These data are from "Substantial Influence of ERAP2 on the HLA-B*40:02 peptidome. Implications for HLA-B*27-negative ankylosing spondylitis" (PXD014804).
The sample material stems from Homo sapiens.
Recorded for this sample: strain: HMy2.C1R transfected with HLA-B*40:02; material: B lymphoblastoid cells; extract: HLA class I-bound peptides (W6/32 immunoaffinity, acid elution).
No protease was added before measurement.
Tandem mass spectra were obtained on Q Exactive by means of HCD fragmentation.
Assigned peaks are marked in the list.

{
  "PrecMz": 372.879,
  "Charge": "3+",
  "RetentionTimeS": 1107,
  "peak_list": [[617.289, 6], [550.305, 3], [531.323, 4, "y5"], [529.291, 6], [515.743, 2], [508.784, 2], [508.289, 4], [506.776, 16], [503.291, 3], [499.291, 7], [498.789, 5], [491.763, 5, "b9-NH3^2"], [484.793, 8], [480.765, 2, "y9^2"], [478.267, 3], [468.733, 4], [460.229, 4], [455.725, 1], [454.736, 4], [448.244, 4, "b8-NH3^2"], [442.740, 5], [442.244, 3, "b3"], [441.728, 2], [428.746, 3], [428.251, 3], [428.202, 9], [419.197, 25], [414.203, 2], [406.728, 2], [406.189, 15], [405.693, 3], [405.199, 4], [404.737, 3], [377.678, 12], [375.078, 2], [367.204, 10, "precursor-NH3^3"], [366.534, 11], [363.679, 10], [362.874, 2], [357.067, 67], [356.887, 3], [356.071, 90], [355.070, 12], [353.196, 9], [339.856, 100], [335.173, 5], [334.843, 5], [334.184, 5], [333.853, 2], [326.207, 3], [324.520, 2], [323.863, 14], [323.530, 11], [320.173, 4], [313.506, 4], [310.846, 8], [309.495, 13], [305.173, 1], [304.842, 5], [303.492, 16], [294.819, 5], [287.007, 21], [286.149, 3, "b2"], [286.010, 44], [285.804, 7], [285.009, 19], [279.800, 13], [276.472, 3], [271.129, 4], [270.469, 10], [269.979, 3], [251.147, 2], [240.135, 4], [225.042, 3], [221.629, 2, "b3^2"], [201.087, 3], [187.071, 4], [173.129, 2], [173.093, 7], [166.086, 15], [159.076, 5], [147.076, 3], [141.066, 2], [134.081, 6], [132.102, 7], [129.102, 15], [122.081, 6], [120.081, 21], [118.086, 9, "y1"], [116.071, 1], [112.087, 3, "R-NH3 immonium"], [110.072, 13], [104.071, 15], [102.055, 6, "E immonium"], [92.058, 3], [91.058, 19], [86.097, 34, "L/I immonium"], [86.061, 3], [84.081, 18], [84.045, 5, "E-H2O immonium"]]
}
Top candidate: RERGSGIRSV
Confidence in the match: 0.90
Modified residues: none
Calculated monoisotopic mass: 1115.6160 Da
Matched intensity: 9%
Bond coverage: 5 of 9
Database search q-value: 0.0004